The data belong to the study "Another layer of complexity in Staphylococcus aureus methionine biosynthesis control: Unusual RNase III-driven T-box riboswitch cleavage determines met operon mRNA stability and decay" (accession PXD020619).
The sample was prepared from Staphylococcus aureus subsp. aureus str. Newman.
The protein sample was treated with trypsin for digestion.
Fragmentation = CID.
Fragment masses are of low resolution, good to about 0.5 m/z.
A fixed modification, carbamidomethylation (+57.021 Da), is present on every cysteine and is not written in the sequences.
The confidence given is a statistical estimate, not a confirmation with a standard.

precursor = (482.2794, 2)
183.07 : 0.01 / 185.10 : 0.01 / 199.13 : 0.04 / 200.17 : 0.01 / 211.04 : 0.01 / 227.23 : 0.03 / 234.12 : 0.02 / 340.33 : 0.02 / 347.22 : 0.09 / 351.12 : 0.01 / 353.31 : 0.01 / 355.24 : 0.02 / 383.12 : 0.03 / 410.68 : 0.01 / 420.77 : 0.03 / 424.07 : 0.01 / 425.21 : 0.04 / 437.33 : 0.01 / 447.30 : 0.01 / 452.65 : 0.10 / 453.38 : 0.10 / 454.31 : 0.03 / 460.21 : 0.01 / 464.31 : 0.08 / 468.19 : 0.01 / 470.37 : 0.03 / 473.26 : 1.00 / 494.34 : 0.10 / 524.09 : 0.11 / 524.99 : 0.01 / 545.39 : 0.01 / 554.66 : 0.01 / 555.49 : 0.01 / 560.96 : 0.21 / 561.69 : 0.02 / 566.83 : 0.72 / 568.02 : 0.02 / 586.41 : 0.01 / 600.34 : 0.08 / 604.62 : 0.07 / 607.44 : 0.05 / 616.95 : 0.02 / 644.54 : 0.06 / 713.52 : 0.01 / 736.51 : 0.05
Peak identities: [(234.12, "y2"), (347.22, "y3"), (494.34, "y4"), (607.44, "y5"), (736.51, "y6"), (470.37, "b4"), (340.33, "b3-NH3"), (453.38, "b4-NH3"), (600.34, "b5-NH3"), (473.26, "prec-H2O(2+)"), (454.31, "b4-NH3+i")]
Top candidate: QVELFLSK (99%)
PTMs: none | Precursor error: +0.6 ppm | Intensity explained: 47% | Cleavages seen: 5 of 7 | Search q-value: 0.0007 | Protein: Para-aminobenzoate synthase component II (pabA, A0A0H3K6Q7) | Species: Staphylococcus aureus | Order not shown by the fragments: Q1-V2, S7-K8